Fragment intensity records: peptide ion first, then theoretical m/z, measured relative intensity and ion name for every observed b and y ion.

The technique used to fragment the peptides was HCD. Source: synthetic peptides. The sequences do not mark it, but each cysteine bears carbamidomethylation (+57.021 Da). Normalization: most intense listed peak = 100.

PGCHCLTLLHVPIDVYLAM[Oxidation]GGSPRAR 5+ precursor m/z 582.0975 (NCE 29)
Masse 155.081, Int. 3 (b2)
Masse 175.119, Int. 5 (y1)
Masse 250.159, Int. 1 (y4^2)
Masse 283.145, Int. 2 (y8^3)
Masse 306.604, Int. 1 (b5^2)
Masse 306.824, Int. 5 (y9^3)
Masse 315.112, Int. 1 (b3)
Masse 344.519, Int. 8 (y10^3)
Masse 350.696, Int. 14 (y7^2)
Masse 363.147, Int. 3 (b6^2)
Masse 397.192, Int. 14 (b10^3)
Masse 398.873, Int. 8 (y11^3)
Masse 413.670, Int. 3 (b7^2)
Masse 424.214, Int. 33 (y8^2)
Masse 430.214, Int. 5 (b11^3)
Masse 431.896, Int. 1 (y12^3)
Masse 452.171, Int. 2 (b4)
Masse 459.732, Int. 100 (y9^2)
Masse 462.565, Int. 2 (b12^3)
Masse 470.212, Int. 4 (b8^2)
Masse 500.260, Int. 1 (b13^3)
Masse 516.274, Int. 91 (y10^2)
Masse 526.754, Int. 5 (b9^2)
Masse 538.602, Int. 23 (b14^3)
Masse 540.284, Int. 32 (y15^3)
Masse 571.625, Int. 2 (b15^3)
Masse 573.307, Int. 8 (y16^3)
Masse 595.284, Int. 45 (b10^2)
Masse 597.806, Int. 55 (y11^2)
Masse 644.818, Int. 27 (b11^2)
Masse 647.340, Int. 11 (y12^2)
Masse 693.344, Int. 3 (b12^2)
Masse 700.385, Int. 3 (y7)
Masse 704.854, Int. 31 (y13^2)
Masse 728.065, Int. 3 (y20^3)
Masse 749.887, Int. 6 (b13^2)
Masse 761.396, Int. 5 (y14^2)
Masse 807.400, Int. 52 (b14^2)
Masse 809.922, Int. 24 (y15^2)
Masse 856.934, Int. 46 (b15^2)
Masse 938.466, Int. 14 (b16^2)
Masse 1052.502, Int. 10 (b9)
Masse 1288.629, Int. 5 (b11)

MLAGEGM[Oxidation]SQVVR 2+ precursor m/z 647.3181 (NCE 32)
Masse 175.119, Int. 28 (y1)
Masse 245.132, Int. 89 (b2)
Masse 274.187, Int. 15 (y2)
Masse 316.169, Int. 25 (b3)
Masse 373.256, Int. 10 (y3)
Masse 525.256, Int. 20 (y10^2)
Masse 588.346, Int. 27 (y5)
Masse 735.382, Int. 10 (y6)
Masse 792.403, Int. 61 (y7)
Masse 921.446, Int. 21 (y8)
Masse 978.467, Int. 73 (y9)
Masse 1049.504, Int. 100 (y10)
Masse 1162.589, Int. 12 (y11)

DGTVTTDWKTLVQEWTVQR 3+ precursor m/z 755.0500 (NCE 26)
Masse 173.056, Int. 2 (b2)
Masse 175.119, Int. 4 (y1)
Masse 274.103, Int. 22 (b3)
Masse 303.178, Int. 5 (y2)
Masse 373.172, Int. 7 (b4)
Masse 402.246, Int. 6 (y3)
Masse 473.741, Int. 5 (y7^2)
Masse 474.219, Int. 5 (b5)
Masse 503.294, Int. 14 (y4)
Masse 523.275, Int. 2 (y8^2)
Masse 553.262, Int. 2 (b10^2)
Masse 575.267, Int. 1 (b6)
Masse 609.804, Int. 2 (b11^2)
Masse 659.338, Int. 2 (b12^2)
Masse 689.373, Int. 20 (y5)
Masse 694.388, Int. 5 (y11^2)
Masse 723.367, Int. 1 (b13^2)
Masse 787.428, Int. 13 (y12^2)
Masse 818.416, Int. 20 (y6)
Masse 844.941, Int. 10 (y13^2)
Masse 876.373, Int. 2 (b8)
Masse 895.465, Int. 27 (y14^2)
Masse 931.452, Int. 1 (b16^2)
Masse 945.989, Int. 75 (y15^2)
Masse 946.474, Int. 100 (y7)
Masse 995.523, Int. 20 (y16^2)
Masse 1004.468, Int. 1 (b9)
Masse 1045.542, Int. 10 (y8)
Masse 1046.047, Int. 2 (y17^2)
Masse 1074.558, Int. 1 (y18^2)
Masse 1105.516, Int. 3 (b10)
Masse 1158.627, Int. 2 (y9)
Masse 1218.600, Int. 5 (b11)
Masse 1259.674, Int. 5 (y10)
Masse 1317.668, Int. 4 (b12)

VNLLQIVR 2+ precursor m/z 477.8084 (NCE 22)
Masse 175.119, Int. 13 (y1)
Masse 214.119, Int. 100 (b2)
Masse 258.169, Int. 1 (y4^2)
Masse 274.187, Int. 12 (y2)
Masse 314.711, Int. 1 (y5^2)
Masse 327.203, Int. 53 (b3)
Masse 371.253, Int. 11 (y6^2)
Masse 387.271, Int. 23 (y3)
Masse 428.274, Int. 11 (y7^2)
Masse 440.287, Int. 11 (b4)
Masse 515.330, Int. 97 (y4)
Masse 568.345, Int. 4 (b5)
Masse 628.414, Int. 87 (y5)
Masse 681.429, Int. 3 (b6)
Masse 741.498, Int. 94 (y6)
Masse 780.498, Int. 2 (b7)
Masse 855.541, Int. 27 (y7)

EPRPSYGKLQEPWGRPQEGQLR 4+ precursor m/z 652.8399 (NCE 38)
Masse 175.119, Int. 13 (y1)
Masse 227.103, Int. 1 (b2)
Masse 288.203, Int. 2 (y2)
Masse 383.204, Int. 4 (b3)
Masse 414.222, Int. 3 (y7^2)
Masse 441.902, Int. 5 (y11^3)
Masse 458.238, Int. 1 (b8^2)
Masse 473.283, Int. 9 (y4)
Masse 492.273, Int. 3 (y8^2)
Masse 514.780, Int. 4 (b9^2)
Masse 520.783, Int. 10 (y9^2)
Masse 565.297, Int. 1 (y14^3)
Masse 567.289, Int. 2 (b5)
Masse 578.809, Int. 1 (b10^2)
Masse 602.326, Int. 3 (y5)
Masse 613.823, Int. 13 (y10^2)
Masse 662.349, Int. 100 (y11^2)
Masse 726.871, Int. 19 (y12^2)
Masse 730.352, Int. 5 (b6)
Masse 774.386, Int. 2 (b20^3)
Masse 787.373, Int. 11 (b7)
Masse 790.900, Int. 29 (y13^2)
Masse 827.437, Int. 20 (y7)
Masse 847.442, Int. 12 (y14^2)
Masse 911.490, Int. 1 (y15^2)
Masse 915.468, Int. 7 (b8)
Masse 940.000, Int. 1 (y16^2)
Masse 1028.552, Int. 2 (b9)

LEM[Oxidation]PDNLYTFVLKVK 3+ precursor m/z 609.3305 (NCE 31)
Masse 147.113, Int. 46 (y1)
Masse 243.134, Int. 73 (b2)
Masse 246.181, Int. 25 (y2)
Masse 374.276, Int. 25 (y3)
Masse 390.169, Int. 41 (b3)
Masse 417.776, Int. 13 (y7^2)
Masse 487.360, Int. 37 (y4)
Masse 586.429, Int. 35 (y5)
Masse 670.385, Int. 10 (y11^2)
Masse 716.292, Int. 34 (b6)
Masse 718.911, Int. 100 (y12^2)
Masse 733.497, Int. 40 (y6)
Masse 792.429, Int. 30 (y13^2)
Masse 829.376, Int. 43 (b7)
Masse 834.545, Int. 74 (y7)
Masse 997.608, Int. 28 (y8)

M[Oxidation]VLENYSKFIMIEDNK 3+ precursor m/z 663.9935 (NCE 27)
Masse 147.113, Int. 12 (y1)
Masse 247.111, Int. 37 (b2)
Masse 261.156, Int. 35 (y2)
Masse 360.195, Int. 21 (b3)
Masse 375.179, Int. 2 (y6^2)
Masse 376.183, Int. 11 (y3)
Masse 489.238, Int. 4 (b4)
Masse 491.239, Int. 3 (b8^2)
Masse 505.225, Int. 19 (y4)
Masse 564.773, Int. 6 (b9^2)
Masse 569.302, Int. 3 (y9^2)
Masse 612.818, Int. 6 (y10^2)
Masse 618.309, Int. 30 (y5)
Masse 621.315, Int. 5 (b10^2)
Masse 694.350, Int. 5 (y11^2)
Masse 749.350, Int. 60 (y6)
Masse 751.371, Int. 21 (y12^2)
Masse 766.344, Int. 5 (b6)
Masse 807.899, Int. 5 (b13^2)
Masse 815.893, Int. 39 (y13^2)
Masse 853.376, Int. 4 (b7)
Masse 862.434, Int. 21 (y7)
Masse 865.412, Int. 4 (b14^2)
Masse 872.435, Int. 100 (y14^2)
Masse 921.969, Int. 15 (y15^2)
Masse 981.471, Int. 4 (b8)
Masse 1009.502, Int. 23 (y8)
Masse 1128.539, Int. 10 (b9)
Masse 1137.597, Int. 5 (y9)
Masse 1224.629, Int. 5 (y10)
Masse 1241.623, Int. 5 (b10)
Masse 1387.693, Int. 2 (y11)
Masse 1501.736, Int. 2 (y12)

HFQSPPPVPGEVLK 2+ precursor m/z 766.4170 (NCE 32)
Masse 147.113, Int. 13 (y1)
Masse 260.197, Int. 15 (y2)
Masse 285.135, Int. 100 (b2)
Masse 359.265, Int. 8 (y3)
Masse 413.193, Int. 15 (b3)
Masse 468.282, Int. 13 (y9^2)
Masse 488.308, Int. 2 (y4)
Masse 500.225, Int. 42 (b4)
Masse 516.808, Int. 14 (y10^2)
Masse 545.329, Int. 2 (y5)
Masse 587.288, Int. 4 (b11^2)
Masse 597.278, Int. 9 (b5)
Masse 642.382, Int. 96 (y6)
Masse 694.331, Int. 3 (b6)
Masse 741.451, Int. 2 (y7)
Masse 791.383, Int. 1 (b7)
Masse 838.503, Int. 13 (y8)
Masse 890.452, Int. 52 (b8)
Masse 935.556, Int. 47 (y9)
Masse 1032.609, Int. 95 (y10)
Masse 1119.641, Int. 34 (y11)
Masse 1173.569, Int. 9 (b11)
Masse 1247.699, Int. 13 (y12)
Masse 1272.637, Int. 6 (b12)
Masse 1385.721, Int. 4 (b13)
Masse 1394.768, Int. 9 (y13)

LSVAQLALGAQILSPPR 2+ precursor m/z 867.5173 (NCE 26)
Masse 175.119, Int. 3 (y1)
Masse 201.123, Int. 2 (b2)
Masse 272.172, Int. 3 (y2)
Masse 300.192, Int. 4 (b3)
Masse 369.224, Int. 100 (y3)
Masse 371.229, Int. 9 (b4)
Masse 456.257, Int. 50 (y4)
Masse 499.287, Int. 11 (b5)
Masse 569.341, Int. 16 (y5)
Masse 612.372, Int. 13 (b6)
Masse 618.377, Int. 1 (y12^2)
Masse 682.425, Int. 15 (y6)
Masse 683.409, Int. 22 (b7)
Masse 717.925, Int. 2 (y14^2)
Masse 796.493, Int. 12 (b8)
Masse 810.483, Int. 19 (y7)
Masse 853.514, Int. 6 (b9)
Masse 881.520, Int. 21 (y8)
Masse 924.551, Int. 6 (b10)
Masse 938.542, Int. 100 (y9)
Masse 1051.626, Int. 50 (y10)
Masse 1052.610, Int. 27 (b11)
Masse 1122.663, Int. 54 (y11)
Masse 1165.694, Int. 12 (b12)
Masse 1235.747, Int. 23 (y12)
Masse 1278.778, Int. 8 (b13)
Masse 1363.806, Int. 9 (y13)
Masse 1365.810, Int. 9 (b14)
Masse 1434.843, Int. 4 (y14)

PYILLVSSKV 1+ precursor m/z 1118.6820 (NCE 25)
Masse 261.123, Int. 21 (b2)
Masse 374.207, Int. 33 (b3)
Masse 487.292, Int. 44 (b4)
Masse 519.314, Int. 19 (y5)
Masse 600.376, Int. 100 (b5)
Masse 632.398, Int. 21 (y6)
Masse 699.444, Int. 94 (b6)
Masse 786.476, Int. 25 (b7)
Masse 1001.603, Int. 51 (b9)

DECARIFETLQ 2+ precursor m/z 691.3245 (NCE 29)
Masse 147.076, Int. 100 (y1)
Masse 245.077, Int. 7 (b2)
Masse 260.160, Int. 30 (y2)
Masse 361.208, Int. 6 (y3)
Masse 373.169, Int. 1 (b6^2)
Masse 405.107, Int. 3 (b3)
Masse 446.703, Int. 2 (b7^2)
Masse 490.251, Int. 4 (y4)
Masse 511.224, Int. 7 (b8^2)
Masse 561.748, Int. 15 (b9^2)
Masse 618.290, Int. 1 (b10^2)
Masse 632.246, Int. 8 (b5)
Masse 637.319, Int. 2 (y5)
Masse 745.330, Int. 11 (b6)
Masse 892.398, Int. 17 (b7)
Masse 906.504, Int. 3 (y7)
Masse 977.541, Int. 4 (y8)
Masse 1021.441, Int. 31 (b8)
Masse 1122.488, Int. 44 (b9)
Masse 1137.572, Int. 4 (y9)
Masse 1235.573, Int. 53 (b10)

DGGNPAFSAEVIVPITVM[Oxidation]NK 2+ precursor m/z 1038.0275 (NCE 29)
Masse 261.156, Int. 3 (y2)
Masse 344.120, Int. 9 (b4)
Masse 408.191, Int. 15 (y3)
Masse 507.260, Int. 7 (y4)
Masse 512.210, Int. 11 (b6)
Masse 608.307, Int. 13 (y5)
Masse 659.278, Int. 12 (b7)
Masse 746.310, Int. 9 (b8)
Masse 818.444, Int. 100 (y7)
Masse 866.471, Int. 9 (y16^2)
Masse 917.512, Int. 36 (y8)
Masse 946.390, Int. 9 (b10)
Masse 1030.597, Int. 32 (y9)
Masse 1045.458, Int. 15 (b11)
Masse 1129.665, Int. 20 (y10)
Masse 1158.543, Int. 10 (b12)
Masse 1257.611, Int. 8 (b13)
Masse 1258.708, Int. 21 (y11)
Masse 1329.745, Int. 13 (y12)
Masse 1416.777, Int. 28 (y13)
Masse 1563.845, Int. 10 (y14)

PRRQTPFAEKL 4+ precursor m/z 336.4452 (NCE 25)
Masse 132.102, Int. 3 (y1)
Masse 205.635, Int. 1 (b3^2)
Masse 213.794, Int. 5 (b5^3)
Masse 230.642, Int. 1 (y4^2)
Masse 246.145, Int. 4 (b6^3)
Masse 260.197, Int. 17 (y2)
Masse 269.664, Int. 3 (b4^2)
Masse 320.188, Int. 100 (b5^2)
Masse 368.714, Int. 5 (b6^2)
Masse 389.239, Int. 9 (y3)
Masse 442.248, Int. 28 (b7^2)
Masse 460.277, Int. 28 (y4)
Masse 477.767, Int. 2 (b8^2)
Masse 542.288, Int. 1 (b9^2)
Masse 607.345, Int. 4 (y5)